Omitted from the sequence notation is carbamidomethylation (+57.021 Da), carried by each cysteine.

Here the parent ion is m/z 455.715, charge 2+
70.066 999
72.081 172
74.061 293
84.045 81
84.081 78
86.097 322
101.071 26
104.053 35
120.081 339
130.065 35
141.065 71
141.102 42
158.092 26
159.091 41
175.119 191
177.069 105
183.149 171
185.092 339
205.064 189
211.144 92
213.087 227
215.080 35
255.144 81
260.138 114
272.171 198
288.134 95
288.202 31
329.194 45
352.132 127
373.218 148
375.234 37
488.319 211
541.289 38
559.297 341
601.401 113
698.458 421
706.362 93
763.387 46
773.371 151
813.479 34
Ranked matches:
#1 M(+15.99)GFWTPR	0.99
Monoisotopic mass: 909.4167 Da | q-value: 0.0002 | Neutral mass: 909.415 Da
Identified fragments: 70.07 (imm P), 74.06 (imm T), 104.05 (imm M), 120.08 (imm F), 141.07 (b_2-CH4SO), 158.09 (y_1-NH3), 159.09 (imm W), 175.12 (y_1), 177.07 (a_2), 205.06 (b_2), 255.14 (y_2-NH3), 272.17 (y_2), 288.13 (b_3-CH4SO), 352.13 (b_3), 373.22 (y_3), 541.29 (y_4-H2O), 559.30 (y_4), 706.36 (y_5), 763.39 (y_6)

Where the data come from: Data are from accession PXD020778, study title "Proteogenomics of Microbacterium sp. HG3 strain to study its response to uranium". The specimen is from Microbacterium sp. The sample: strain: HG3. Digestion of the proteins employed trypsin. Tandem mass spectra were obtained on Q Exactive HF.